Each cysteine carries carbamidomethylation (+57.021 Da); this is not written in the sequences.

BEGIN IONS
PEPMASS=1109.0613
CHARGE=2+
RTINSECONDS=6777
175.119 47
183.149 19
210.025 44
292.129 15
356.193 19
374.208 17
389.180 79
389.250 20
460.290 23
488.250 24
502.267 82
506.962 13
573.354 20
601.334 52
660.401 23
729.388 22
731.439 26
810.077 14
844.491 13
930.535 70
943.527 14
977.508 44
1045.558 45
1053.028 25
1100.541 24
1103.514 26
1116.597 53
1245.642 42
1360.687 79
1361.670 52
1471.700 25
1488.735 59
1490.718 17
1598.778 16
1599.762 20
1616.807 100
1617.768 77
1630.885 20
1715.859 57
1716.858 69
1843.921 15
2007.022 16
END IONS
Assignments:
y1 175.119
y3 389.250
y4 460.290
y6 660.401
y7 731.439
y9 930.535
y10 1045.558
y11 1116.597
y12 1245.642
y13 1360.687
y14 1488.735
y15 1616.807
y16 1715.859
y17 1843.921
b3 374.208
b4 502.267
b5 601.334
b6 729.388
y14-NH3 1471.700
y15-H2O 1598.778
y15-NH3 1599.762
b3-H2O 356.193
a2 183.149
prec-NH3++ 1100.541
YQ internal 292.129
PYQ internal 389.180
PYQV internal 488.250
y16 isotope 1716.858
Sequence: LPYQVQQDEADAQASLATIR, very high, 99%
Mods: none
Elemental formula: C95H153N27O34
Explained intensity: 74%
Backbone bonds with an ion: 14 of 19
Stretches of unproven order: L1-Y3, A12-Q13, S15-L16, T18-I19

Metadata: The sample material stems from Pseudomonas aeruginosa PAO1. Sample details: strain: PAO1; material: cell lysate; medium: iron-starvation medium. Digestion protease: trypsin. Instrument for these spectra: Q Exactive.